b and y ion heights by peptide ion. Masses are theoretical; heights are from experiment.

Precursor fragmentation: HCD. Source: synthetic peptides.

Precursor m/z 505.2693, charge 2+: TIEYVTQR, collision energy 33
175.119	7	y1
215.139	19	b2
303.178	3	y2
344.182	5	b3
404.225	13	y3
503.294	15	y4
666.357	35	y5
795.400	100	y6
908.484	2	y7

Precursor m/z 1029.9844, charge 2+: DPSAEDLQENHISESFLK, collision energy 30
147.113	23	y1
213.087	17	b2
260.197	25	y2
300.119	26	b3
371.156	13	b4
407.265	10	y3
494.297	25	y4
500.199	43	b5
615.226	39	b6
623.340	9	y5
710.372	51	y6
722.875	16	y12^2+
728.310	30	b7
780.389	13	y13^2+
823.456	29	y7
826.855	7	b15^2+
844.910	9	y14^2+
856.368	10	b8
880.429	22	y15^2+
923.945	22	y16^2+
956.932	3	b17^2+
960.515	27	y8
972.471	100	y17^2+
985.411	9	b9
1074.558	32	y9
1099.454	3	b10
1203.600	34	y10
1236.513	8	b11
1331.659	32	y11
1349.597	12	b12
1444.743	18	y12
1559.770	22	y13
1565.671	3	b14
1688.813	10	y14
1759.850	3	y15

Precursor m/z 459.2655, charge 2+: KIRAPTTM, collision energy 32
150.058	100	y1
251.106	67	y2
283.692	6	b5^2+
334.216	23	b6^2+
384.740	32	b7^2+
398.287	16	b3
449.206	6	y4
469.325	16	b4
566.377	5	b5
667.425	38	b6
676.345	44	y6
768.473	17	b7
789.429	48	y7

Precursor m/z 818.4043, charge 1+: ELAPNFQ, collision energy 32
147.076	15	y1
243.134	9	b2
294.145	54	y2
408.188	10	y3
505.241	100	y4
576.278	20	y5

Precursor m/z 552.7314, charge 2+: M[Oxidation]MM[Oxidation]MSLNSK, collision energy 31
147.113	12	y1
234.145	19	y2
279.083	50	b2
348.188	19	y3
413.694	8	y7^2+
426.119	4	b3
461.272	8	y4
479.214	1	y8^2+
548.304	31	y5
557.159	3	b4
644.191	2	b5
679.344	2	y6
757.275	3	b6
826.380	100	y7
957.420	1	y8

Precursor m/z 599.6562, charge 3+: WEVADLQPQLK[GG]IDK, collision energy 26
147.113	7	y1
262.140	5	y2
316.129	23	b2
375.224	5	y3
415.198	8	b3
478.282	94	y7^2+
542.311	2	y8^2+
598.854	3	y9^2+
601.262	31	b5
617.362	10	y4
691.886	9	y11^2+
714.346	19	b6
730.446	13	y5
741.420	17	y12^2+
768.414	2	b12^2+
805.941	5	y13^2+
842.404	9	b7
858.504	5	y6
955.557	100	y7
1083.616	3	y8

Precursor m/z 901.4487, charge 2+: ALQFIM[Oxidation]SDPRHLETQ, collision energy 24
313.187	33	b3
460.255	33	b4
573.340	22	b5
713.369	22	b12^2+
745.359	22	y12^2+
777.890	56	b13^2+
809.388	33	y13^2+
828.414	44	b14^2+
880.464	100	y7
922.434	22	b8
1082.522	22	y9
1229.558	33	y10
1342.642	11	y11
1489.710	11	y12

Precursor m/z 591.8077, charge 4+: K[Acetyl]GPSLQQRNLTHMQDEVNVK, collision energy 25
147.113	3	y1
228.134	16	b2
468.257	2	b12^3+
481.734	4	y8^2+
511.937	2	b13^3+
550.264	2	y9^2+
554.623	4	b14^3+
582.828	4	b10^2+
592.965	1	b15^3+
613.976	3	y15^3+
635.979	3	b16^3+
651.671	3	y16^3+
669.002	1	b17^3+
680.681	3	y17^3+
701.881	4	b12^2+
703.362	2	y6
707.016	4	b18^3+
713.032	100	y18^3+
732.039	38	y19^3+
781.420	1	b7
831.421	3	y7
1060.021	3	b18^2+

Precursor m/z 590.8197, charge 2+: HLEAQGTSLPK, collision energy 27
147.113	4	y1
244.166	100	y2
251.150	90	b2
357.250	5	y3
380.193	11	b3
444.282	3	y4
451.230	6	b4
522.290	2	y10^2+
545.329	1	y5
579.289	7	b5
602.351	7	y6
636.310	2	b6
730.409	4	y7
737.358	3	b7
801.446	13	y8
824.390	7	b8
930.489	49	y9
937.474	20	b9
1043.573	18	y10

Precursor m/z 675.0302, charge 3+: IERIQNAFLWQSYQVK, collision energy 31
147.113	18	y1
246.181	16	y2
320.692	3	b5^2+
374.240	17	y3
377.714	21	b6^2+
399.235	27	b3
413.233	30	b7^2+
469.740	7	y7^2+
486.767	7	b8^2+
512.319	6	b4
537.303	26	y4
543.309	4	b9^2+
624.335	78	y5
636.348	9	b10^2+
640.378	19	b5
700.378	3	b11^2+
752.394	61	y6
754.421	30	b6
825.458	78	b7
938.473	97	y7
955.500	7	y15^2+
972.526	100	b8
1051.557	38	y8
1085.610	75	b9
1198.625	10	y9
1271.690	11	b10
1399.748	3	b11

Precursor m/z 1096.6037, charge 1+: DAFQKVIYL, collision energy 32
187.071	7	b2
295.165	2	y2
334.140	34	b3
462.198	31	b4
590.293	16	b5
635.413	7	y5
689.362	100	b6
802.446	34	b7
965.509	7	b8

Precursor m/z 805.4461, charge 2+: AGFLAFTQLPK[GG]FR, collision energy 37
129.066	2	b2
175.119	13	y1
276.134	56	b3
322.187	6	y2
389.218	16	b4
460.255	8	b5
564.325	4	y3
607.324	2	b6
661.378	100	y4
774.462	36	y5
902.521	35	y6
1003.568	71	y7
1150.637	78	y8
1221.674	60	y9
1334.758	7	y10

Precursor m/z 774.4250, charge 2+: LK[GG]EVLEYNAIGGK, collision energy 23
147.113	3	y1
204.134	6	y2
261.156	38	y3
356.229	51	b2
374.240	11	y4
445.277	7	y5
485.272	35	b3
552.290	1	b8^2+
559.320	13	y6
584.340	39	b4
587.809	2	b9^2+
697.424	33	b5
717.883	47	y12^2+
722.383	32	y7
826.467	21	b6
851.426	46	y8
964.510	63	y9
989.530	9	b7
1063.578	47	y10
1103.573	4	b8
1174.610	11	b9
1192.621	100	y11
1287.694	22	b10
1344.716	5	b11
1401.737	2	b12